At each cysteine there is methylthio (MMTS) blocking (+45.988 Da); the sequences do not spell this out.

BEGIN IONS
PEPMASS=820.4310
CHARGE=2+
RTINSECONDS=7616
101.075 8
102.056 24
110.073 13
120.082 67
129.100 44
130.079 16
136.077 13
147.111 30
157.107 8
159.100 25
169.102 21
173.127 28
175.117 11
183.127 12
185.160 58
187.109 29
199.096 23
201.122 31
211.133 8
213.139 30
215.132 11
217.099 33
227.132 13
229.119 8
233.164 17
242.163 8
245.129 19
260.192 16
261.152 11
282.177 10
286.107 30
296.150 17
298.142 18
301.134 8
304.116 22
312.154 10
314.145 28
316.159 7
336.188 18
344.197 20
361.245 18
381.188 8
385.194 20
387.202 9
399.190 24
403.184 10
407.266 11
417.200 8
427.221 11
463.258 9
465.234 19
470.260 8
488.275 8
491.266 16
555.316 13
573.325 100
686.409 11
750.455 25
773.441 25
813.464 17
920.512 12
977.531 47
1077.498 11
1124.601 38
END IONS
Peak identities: 147.11 = y1; 361.25 = y3; 573.33 = y5; 686.41 = y6; 773.44 = y7; 920.51 = y8; 977.53 = y9; 1124.60 = y10; 187.11 = b2; 403.18 = b4; 555.32 = y5-H2O; 298.14 = b3-H2O; 304.12 = internal SES; 417.20 = internal SESL; 427.22 = internal LPDT; 102.06 = immonium E; 120.08 = immonium F
Possible identities:
1. VSESLFGFSLPDTLK (prob. 0.99)
Chemical formula: C76H118N16O24
Share of listed intensity explained: 37%
Bond coverage: 10 of 14
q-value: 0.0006
Precursor neutral mass: 1638.847 Da
Order not fixed by the main ion series: V1-S2, E3-S4, P11-D12, T13-L14

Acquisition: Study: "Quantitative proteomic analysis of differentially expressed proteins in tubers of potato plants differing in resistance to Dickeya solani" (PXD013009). The sample analysed here came from Solanum tuberosum. Sample details: material: tuber tissue. Protein cleavage by trypsin. The data come from Q Exactive.